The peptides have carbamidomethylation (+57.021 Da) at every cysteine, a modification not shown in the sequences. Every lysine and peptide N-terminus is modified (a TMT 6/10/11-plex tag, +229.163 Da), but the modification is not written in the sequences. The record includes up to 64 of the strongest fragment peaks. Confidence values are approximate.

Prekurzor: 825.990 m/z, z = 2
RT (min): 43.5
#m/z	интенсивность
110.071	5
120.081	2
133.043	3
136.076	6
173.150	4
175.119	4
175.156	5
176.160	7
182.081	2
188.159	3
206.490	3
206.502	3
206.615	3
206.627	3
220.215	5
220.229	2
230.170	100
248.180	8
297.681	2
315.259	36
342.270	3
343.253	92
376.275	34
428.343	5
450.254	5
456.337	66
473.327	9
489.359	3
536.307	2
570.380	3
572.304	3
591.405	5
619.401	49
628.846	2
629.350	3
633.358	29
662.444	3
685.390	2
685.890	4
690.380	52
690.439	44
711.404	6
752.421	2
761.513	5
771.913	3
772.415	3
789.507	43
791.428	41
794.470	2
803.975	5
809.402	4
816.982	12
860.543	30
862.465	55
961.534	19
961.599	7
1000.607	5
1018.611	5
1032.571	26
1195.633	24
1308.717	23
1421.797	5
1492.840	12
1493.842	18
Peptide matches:
1) ILYAVATGPCK (very strong)
Modified residues: only the fixed ones
Observed mass: 1649.965 Da
Stretches of unproven order: none
Fragment assignments: C(cam) immonium = 133.043; Y immonium = 136.076; tag ion = 230.170; a1 = 315.259; b1 = 343.253; y1 = 376.275; a2 = 428.343; b2 = 456.337; y2 = 536.307; a3 = 591.405; b3 = 619.401; y3 = 633.358; a4 = 662.444; y4 = 690.380; b4 = 690.439; a5 = 761.513; b5 = 789.507; y5 = 791.428; precursor-H2O^2 = 816.982; b6 = 860.543; y6 = 862.465; y7 = 961.534; b7 = 961.599; b8-H2O = 1000.607; b8 = 1018.611; y8 = 1032.571; y9 = 1195.633; y10 = 1308.717

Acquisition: Sampled organism(s): Oceanidesulfovibrio marinus. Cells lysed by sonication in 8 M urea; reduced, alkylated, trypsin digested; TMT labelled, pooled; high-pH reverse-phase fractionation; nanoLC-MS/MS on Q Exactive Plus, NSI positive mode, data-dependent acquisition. The protease here was trypsin. For these measurements the instrument was Q Exactive Plus and fragmentation was done by HCD.